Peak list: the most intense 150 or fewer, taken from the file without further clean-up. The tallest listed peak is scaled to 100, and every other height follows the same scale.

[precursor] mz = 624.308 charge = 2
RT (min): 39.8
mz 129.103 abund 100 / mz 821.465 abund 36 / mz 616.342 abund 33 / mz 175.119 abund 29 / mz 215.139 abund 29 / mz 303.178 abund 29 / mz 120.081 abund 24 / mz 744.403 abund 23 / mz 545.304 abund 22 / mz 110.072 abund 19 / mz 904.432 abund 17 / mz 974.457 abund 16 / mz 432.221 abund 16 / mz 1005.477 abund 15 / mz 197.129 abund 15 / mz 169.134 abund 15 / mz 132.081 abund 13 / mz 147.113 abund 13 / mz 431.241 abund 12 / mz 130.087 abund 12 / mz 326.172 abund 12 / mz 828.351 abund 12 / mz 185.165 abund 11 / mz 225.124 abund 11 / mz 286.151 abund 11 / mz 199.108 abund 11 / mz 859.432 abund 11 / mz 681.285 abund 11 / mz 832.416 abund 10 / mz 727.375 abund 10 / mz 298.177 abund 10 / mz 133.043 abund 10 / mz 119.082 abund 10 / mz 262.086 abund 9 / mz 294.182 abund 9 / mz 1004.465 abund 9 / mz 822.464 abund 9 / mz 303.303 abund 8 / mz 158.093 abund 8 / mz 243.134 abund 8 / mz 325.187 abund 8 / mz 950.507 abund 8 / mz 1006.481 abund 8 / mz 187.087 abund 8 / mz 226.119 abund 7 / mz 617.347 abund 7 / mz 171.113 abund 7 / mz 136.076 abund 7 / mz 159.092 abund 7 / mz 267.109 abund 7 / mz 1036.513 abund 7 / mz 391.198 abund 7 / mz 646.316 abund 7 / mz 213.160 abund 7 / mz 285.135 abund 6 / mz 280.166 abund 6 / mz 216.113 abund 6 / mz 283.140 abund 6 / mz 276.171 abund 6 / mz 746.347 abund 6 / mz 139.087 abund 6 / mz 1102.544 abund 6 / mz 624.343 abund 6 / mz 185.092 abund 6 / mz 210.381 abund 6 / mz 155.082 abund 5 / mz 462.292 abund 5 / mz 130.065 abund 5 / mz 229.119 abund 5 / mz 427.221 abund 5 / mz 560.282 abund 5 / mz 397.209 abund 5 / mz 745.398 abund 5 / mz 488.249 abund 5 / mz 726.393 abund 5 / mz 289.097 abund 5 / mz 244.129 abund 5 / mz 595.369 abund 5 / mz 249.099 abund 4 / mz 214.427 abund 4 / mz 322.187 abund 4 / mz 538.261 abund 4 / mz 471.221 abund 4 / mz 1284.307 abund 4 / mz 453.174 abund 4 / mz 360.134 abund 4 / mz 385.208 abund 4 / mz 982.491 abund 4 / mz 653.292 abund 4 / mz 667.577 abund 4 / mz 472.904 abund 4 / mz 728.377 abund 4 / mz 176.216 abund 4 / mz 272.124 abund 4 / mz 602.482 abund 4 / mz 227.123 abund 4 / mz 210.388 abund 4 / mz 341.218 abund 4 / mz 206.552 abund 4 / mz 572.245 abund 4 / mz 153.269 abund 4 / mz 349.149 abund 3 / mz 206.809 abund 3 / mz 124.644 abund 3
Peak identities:
  175.119 y1+ +R
  303.178 y2+ +Q
  432.221 y3+ +E
  545.304 y4+ +L
  616.342 y5+ +A
  744.403 y6+ +Q
  904.432 y7+ +C[Carbamidomethyl]
  1005.477 y8+ +T
  243.134 b2+ +EL
  158.093 y1-NH3+
  286.151 y2-NH3+
  726.393 y6-H2O+
  727.375 y6-NH3+
  225.124 b2-H2O+
  326.172 b3-H2O+
  215.139 a2+
  360.134 int(C[Carbamidomethyl]QA)
  133.043 C(cam) immonium
  617.347 y5+ M+1
  728.377 y6-NH3+ M+1
  1006.481 y8+ M+1
Peptide call: ELTC[Carbamidomethyl]QALEQR - secure, 99%
Mods: carbamidomethylation on C4 | Intensity explained: 31% | Source protein: Golgin subfamily A member 4 (Golga4, Q91VW5) | Residues: 1857-1866 | Observed mass: 1246.601 Da | Order taken from the database: E1-L2
Looks chimeric with: GWGDSVGTPSER, 2+, precursor 624.29. Ions: y4+ 488.249, y6+ 646.316, y8+ 832.416, y10+ 1004.465

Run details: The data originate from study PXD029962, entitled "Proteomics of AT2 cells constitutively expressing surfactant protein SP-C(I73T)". Source organism: Mus musculus. AT2 cells isolated, proteins extracted by MPLEx, reduced, alkylated, trypsin digested, C18 desalted; nanoLC (70 cm C18) on Q Exactive HF-X, data-dependent HCD, label-free. Sample conditions: strain: C57BL/6J; material: isolated lung alveolar type 2 cells; genotype: wild type (WT/CreERT). Digestion enzyme: trypsin. Fragmentation = HCD.